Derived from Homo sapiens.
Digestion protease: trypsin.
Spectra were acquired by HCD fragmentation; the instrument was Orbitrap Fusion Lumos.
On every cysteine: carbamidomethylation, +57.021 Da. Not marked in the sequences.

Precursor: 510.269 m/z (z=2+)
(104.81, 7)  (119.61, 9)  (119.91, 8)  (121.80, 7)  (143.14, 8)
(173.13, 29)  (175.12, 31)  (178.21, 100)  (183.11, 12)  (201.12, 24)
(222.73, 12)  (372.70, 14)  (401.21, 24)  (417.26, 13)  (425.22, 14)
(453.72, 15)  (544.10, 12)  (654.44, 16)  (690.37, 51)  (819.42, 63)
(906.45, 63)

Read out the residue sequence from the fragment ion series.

The neutral mass of the precursor (m/z 510.269, 2+) is 1018.523 Da.

y fragments, read from the C-terminus, starting with one water and one proton (19.018):
y1 175.12: +156.10 = R
y ion 417.26: +242.14 = a gap consistent with E + L/I, or K + N
y ion 690.37: +273.11 = a gap consistent with C(+57.02) + L/I, or S + W
y ion 819.42: +129.05 = E
y ion 906.45: +87.03 = S
The whole peptide (MH+) lies 113.08 above the last y ion, matching L/I

Together the steps give LSE<273.11><242.14>R, with each open stretch written as its mass. Leu and Ile weigh the same, so both are written L.

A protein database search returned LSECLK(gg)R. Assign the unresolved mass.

C(cam)L accounts for the 273.11 gap (calc. 273.115).
K(gg) accounts for the 242.14 gap (calc. 242.138).
The peptide's calculated mass is 1018.523 Da.

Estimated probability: 0.99
Peak labels:
- 819.42: y5
- 906.45: y6
- 690.37: y4
- 175.12: y1
- 173.13: a2
- 201.12: b2
- 401.21: y5-H2O++
- 453.72: y6++
- 417.26: y2
- 183.11: b2-H2O